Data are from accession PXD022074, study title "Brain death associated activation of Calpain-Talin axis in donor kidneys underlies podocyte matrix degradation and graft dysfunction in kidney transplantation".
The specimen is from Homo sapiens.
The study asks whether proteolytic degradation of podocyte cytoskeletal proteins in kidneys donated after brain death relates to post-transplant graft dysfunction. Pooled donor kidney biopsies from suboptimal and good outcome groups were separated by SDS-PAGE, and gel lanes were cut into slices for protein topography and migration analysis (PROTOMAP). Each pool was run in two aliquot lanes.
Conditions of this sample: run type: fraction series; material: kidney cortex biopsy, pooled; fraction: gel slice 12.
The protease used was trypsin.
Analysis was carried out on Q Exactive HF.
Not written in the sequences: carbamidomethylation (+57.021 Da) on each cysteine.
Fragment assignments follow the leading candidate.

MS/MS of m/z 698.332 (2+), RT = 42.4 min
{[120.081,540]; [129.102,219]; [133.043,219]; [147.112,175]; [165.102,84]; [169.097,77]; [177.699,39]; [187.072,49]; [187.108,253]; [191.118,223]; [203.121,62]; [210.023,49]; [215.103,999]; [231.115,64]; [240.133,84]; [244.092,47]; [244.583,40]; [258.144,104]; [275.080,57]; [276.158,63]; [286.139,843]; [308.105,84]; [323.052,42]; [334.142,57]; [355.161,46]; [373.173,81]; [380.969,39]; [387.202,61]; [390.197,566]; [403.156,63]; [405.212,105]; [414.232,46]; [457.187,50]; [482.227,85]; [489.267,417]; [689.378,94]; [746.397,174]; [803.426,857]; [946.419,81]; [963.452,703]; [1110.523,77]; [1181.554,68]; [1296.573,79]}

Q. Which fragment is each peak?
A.
ion	m/z
y1 +K	147.112
y2 +E	276.158
y3 +N	390.197
y4 +V	489.267
y6 +SI	689.378
y7 +G	746.397
y8 +G	803.426
y9 +C	963.452
y9^2	482.227
y10 +F	1110.523
y11 +A	1181.554
y12 +D	1296.573
b2 +VD	215.103
b3 +A	286.139
y1-18	129.102
y3-17	373.173
y9-17	946.419
a2	187.108
a3	258.144
internal DA	187.072
internal NE	244.092
internal CGG	275.080
internal FC	308.105
internal SIVN	414.232
Imm-F	120.081
Imm-C(cam)	133.043

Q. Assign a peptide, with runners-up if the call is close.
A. VDAFCGGSIVNEK - 0.99

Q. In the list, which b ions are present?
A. b2 and b3.

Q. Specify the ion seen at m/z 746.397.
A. Ion y7 is the peak at m/z 746.397: the last 7 residues (GSIVNEK), charge 1+.